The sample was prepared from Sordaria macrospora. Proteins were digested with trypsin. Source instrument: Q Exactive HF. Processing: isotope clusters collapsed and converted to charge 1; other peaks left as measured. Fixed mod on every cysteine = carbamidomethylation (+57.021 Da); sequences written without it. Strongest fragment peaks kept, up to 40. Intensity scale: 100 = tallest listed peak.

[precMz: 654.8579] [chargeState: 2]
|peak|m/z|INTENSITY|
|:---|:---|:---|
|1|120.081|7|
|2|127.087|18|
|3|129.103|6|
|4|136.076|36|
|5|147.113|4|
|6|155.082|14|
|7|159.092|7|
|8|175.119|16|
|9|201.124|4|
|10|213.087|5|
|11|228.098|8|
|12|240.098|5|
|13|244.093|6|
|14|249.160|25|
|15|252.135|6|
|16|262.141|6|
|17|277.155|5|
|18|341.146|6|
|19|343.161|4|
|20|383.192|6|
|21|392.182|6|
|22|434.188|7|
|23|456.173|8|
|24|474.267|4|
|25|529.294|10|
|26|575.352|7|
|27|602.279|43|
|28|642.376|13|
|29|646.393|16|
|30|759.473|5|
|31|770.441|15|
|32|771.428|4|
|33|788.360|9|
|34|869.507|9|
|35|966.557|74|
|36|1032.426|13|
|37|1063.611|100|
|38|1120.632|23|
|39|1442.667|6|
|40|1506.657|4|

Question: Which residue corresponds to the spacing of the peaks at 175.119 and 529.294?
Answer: Delta = 354.175; match: lysine (K) with biotinylation (residue mass 354.173).

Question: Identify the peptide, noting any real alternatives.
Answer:
1. STGPPVQLK[+226.0776]R (fairly high)

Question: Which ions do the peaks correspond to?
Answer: 175.119 y1; 529.294 y2; 642.376 y3; 770.441 y4; 869.507 y5; 966.557 y6; 1063.611 y7; 1120.632 y8; 343.161 b4; 228.098 b3-18; 127.087 internal GP-28; 155.082 internal GP; 252.135 internal GPP

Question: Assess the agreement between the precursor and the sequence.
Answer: The theoretical value, m/z 654.8583, yields a relative error of -0.6 ppm.

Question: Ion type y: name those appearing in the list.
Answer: y1, y2, y3, y4, y5, y6, y7 and y8.

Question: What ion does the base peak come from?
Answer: Assignment for m/z 1063.611: y7, i.e. the last 7 residues (PPVQLKR), charge 1+.

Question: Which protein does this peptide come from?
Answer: Protein transport protein SEC31 (SMACR_06728, A0A8S8ZL78), residues 892 to 901.